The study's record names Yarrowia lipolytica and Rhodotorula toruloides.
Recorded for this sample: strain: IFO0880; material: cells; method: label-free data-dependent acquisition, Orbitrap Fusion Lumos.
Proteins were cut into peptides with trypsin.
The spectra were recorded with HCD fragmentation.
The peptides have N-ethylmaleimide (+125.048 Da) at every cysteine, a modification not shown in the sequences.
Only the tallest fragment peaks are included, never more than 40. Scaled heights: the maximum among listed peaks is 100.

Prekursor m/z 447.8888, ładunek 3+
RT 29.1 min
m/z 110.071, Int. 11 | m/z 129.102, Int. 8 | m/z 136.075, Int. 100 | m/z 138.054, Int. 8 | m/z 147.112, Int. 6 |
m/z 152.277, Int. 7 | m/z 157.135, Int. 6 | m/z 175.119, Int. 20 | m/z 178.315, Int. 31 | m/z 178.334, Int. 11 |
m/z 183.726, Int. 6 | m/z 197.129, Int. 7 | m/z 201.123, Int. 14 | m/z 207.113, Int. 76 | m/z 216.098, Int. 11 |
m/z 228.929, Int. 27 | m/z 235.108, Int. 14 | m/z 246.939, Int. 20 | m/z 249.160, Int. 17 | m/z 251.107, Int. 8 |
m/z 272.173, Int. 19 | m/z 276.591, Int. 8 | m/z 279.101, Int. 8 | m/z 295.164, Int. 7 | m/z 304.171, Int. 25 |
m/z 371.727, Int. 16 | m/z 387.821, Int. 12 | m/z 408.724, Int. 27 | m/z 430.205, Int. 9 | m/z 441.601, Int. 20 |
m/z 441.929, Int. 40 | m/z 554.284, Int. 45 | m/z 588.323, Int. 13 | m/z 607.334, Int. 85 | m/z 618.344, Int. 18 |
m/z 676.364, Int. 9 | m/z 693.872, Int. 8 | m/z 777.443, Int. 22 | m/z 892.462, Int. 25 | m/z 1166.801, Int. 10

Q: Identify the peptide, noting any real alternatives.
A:
1. AYSQDGLPHTPR 0.99

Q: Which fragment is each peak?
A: [(110.071, "immonium H"), (136.075, "immonium Y"), (175.119, "y1"), (207.113, "a2"), (216.098, "int. SQ"), (235.108, "b2"), (272.173, "y2"), (295.164, "y5-H2O++"), (304.171, "y5++"), (554.284, "y10++"), (607.334, "y5"), (777.443, "y7"), (892.462, "y8")]